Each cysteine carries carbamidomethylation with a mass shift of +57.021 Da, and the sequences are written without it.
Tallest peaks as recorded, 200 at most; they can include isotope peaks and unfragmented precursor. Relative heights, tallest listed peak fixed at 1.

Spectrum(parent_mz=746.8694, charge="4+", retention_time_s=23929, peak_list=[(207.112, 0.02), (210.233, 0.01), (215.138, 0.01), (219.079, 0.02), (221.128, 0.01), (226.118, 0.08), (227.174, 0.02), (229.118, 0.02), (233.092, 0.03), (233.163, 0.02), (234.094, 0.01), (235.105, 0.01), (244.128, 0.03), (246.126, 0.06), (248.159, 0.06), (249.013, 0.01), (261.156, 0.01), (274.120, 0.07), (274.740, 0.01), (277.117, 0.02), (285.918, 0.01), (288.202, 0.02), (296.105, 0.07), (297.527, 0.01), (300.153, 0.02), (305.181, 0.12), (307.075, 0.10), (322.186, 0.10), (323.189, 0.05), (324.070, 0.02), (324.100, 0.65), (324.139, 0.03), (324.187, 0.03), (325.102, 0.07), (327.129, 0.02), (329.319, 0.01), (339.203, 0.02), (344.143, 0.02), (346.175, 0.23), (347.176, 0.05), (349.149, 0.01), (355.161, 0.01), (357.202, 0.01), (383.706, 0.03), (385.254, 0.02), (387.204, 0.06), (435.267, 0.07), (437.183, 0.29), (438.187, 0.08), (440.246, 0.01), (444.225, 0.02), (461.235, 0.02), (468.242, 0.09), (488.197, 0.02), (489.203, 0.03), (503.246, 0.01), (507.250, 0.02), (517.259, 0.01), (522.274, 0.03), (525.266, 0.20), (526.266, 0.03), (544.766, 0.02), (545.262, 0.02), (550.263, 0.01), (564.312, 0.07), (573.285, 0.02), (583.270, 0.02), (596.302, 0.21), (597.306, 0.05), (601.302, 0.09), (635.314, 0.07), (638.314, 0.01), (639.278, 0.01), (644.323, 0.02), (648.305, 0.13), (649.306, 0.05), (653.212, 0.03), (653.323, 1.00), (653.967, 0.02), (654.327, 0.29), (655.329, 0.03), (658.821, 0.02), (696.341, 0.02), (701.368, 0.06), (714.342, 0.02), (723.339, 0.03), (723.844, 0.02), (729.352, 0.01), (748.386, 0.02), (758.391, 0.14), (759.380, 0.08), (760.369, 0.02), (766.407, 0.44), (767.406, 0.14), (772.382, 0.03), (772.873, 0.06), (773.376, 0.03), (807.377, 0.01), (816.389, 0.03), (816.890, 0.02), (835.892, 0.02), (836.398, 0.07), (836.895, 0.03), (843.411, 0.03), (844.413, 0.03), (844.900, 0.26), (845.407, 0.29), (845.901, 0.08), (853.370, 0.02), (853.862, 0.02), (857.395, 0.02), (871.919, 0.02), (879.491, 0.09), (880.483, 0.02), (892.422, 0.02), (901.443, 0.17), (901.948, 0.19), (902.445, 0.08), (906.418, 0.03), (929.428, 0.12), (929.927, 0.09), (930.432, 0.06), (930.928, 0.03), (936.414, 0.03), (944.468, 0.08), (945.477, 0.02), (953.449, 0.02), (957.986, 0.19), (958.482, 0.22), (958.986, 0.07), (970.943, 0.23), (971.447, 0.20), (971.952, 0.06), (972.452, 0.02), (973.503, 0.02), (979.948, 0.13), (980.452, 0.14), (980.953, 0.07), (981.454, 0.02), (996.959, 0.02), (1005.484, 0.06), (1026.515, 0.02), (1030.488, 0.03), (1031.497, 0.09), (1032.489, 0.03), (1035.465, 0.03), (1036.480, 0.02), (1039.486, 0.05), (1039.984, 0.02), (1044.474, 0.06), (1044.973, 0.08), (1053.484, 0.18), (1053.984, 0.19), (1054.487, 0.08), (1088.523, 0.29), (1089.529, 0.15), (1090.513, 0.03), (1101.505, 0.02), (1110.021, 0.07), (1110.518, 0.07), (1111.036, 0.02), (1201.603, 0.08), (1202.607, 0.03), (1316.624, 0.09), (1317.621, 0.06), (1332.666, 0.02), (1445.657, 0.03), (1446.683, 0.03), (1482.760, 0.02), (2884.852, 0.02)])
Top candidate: LDKTDADFVDVIHSDADTFLLGAGYGTK
Confidence in the match: 99%
Other possibilities: none in contention
Monoisotopic mass: 2983.4451 Da | Precursor error: +1.1 ppm | Matched intensity: 45% | Cleavages seen: 18 of 27 | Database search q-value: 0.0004 | From protein: Lipase domain-containing protein (TRIADDRAFT_64061, B3S1S5) | Residues: 208-235
Identified fragments:
int LL	227.174
b2	229.118
int DK	244.128
y2	248.159
y3	305.181
b3-H2O	339.203
int GAGY	349.149
y8²⁺	383.706
y9²⁺	440.246
int FVDV	461.235
y4	468.242
b9²⁺	503.246
y5-H2O	507.250
y5	525.266
y5 13C	526.266
y11²⁺	564.312
b5	573.285
y6	596.302
y6 13C	597.306
y7-H2O	635.314
b6	644.323
y7	653.323
y7 13C	654.327
y7 13C2	655.329
y8	766.407
y8 13C	767.406
b15²⁺	836.398
b15²⁺ 13C	836.895
b16²⁺	871.919
y9	879.491
b8	906.418
b17²⁺	929.428
b17²⁺ 13C	929.927
b17²⁺ 13C2	930.432
b17²⁺ 13C3	930.928
b18-H2O²⁺	970.943
b18-H2O²⁺ 13C	971.447
b18-H2O²⁺ 13C2	971.952
b18-H2O²⁺ 13C3	972.452
b18²⁺	979.948
b18²⁺ 13C	980.452
b18²⁺ 13C2	980.953
b18²⁺ 13C3	981.454
b9	1005.484
y20-NH3²⁺	1031.497
b19-H2O²⁺	1044.474
b19-NH3²⁺	1044.973
b19²⁺	1053.484
b19²⁺ 13C	1053.984
b19²⁺ 13C2	1054.487
b20-NH3²⁺	1101.505
b20²⁺	1110.021
b20²⁺ 13C	1110.518
b12	1332.666
Probable second peptide in the scan: YCLLGSVEDIGSWGHEFIR/3 at m/z 746.69, with y2 288.202, b2 324.100, y3 435.267, b3 437.183, y5 701.368, y6 758.391, y7 944.468, y9 1088.523, y10 1201.603

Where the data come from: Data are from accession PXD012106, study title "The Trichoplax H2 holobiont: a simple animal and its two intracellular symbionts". The analysed material came from Trichoplax sp. H2. Experimental condition: material: whole animals. Protein cleavage by trypsin. The fragmentation method was HCD, and the measurements were made on Q Exactive.